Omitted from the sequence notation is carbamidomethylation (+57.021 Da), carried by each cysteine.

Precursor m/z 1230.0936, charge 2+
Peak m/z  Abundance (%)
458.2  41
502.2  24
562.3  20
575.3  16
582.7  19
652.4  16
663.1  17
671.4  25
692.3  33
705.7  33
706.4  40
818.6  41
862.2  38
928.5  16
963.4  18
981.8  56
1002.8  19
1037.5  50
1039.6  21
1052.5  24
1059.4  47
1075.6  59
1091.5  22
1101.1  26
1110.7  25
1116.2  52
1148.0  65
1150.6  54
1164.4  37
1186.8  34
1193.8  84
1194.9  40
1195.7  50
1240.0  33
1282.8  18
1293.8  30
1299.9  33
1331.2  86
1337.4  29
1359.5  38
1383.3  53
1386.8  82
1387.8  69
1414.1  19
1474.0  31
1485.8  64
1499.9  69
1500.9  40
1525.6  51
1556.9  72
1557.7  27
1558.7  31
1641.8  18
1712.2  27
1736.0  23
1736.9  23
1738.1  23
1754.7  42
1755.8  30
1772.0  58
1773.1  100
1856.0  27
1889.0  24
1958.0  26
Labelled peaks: 502.2: b5+, 671.4: b7-NH3+, 818.6: y7+, 981.8: y8+, 1110.7: y9+, 1186.8: y21++, 1386.8: y11+, 1387.8: y11+ iso1, 1499.9: y12+, 1500.9: y12+ iso1, 1556.9: y13+, 1557.7: y13+ iso1, 1641.8: b15+, 1772.0: y15+, 1856.0: b17+, 1958.0: y17+
Proposed sequence: SIGDESVSQGLFEEYITSLQEK
Match confidence: high
Not ruled out: n/a
PTMs: none; Share of listed intensity explained: 28%; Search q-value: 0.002; Neutral mass: 2458.173 Da; Residues the ladder does not order: I2-E5, S6-V7, S8-Q9, F12-E13, I16-T17, S18-K22

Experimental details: Sampled organism(s): Arabidopsis thaliana. Proteins were proteolysed with trypsin. Run on LTQ Orbitrap Velos. Fragment m/z values are accurate only to about 0.5.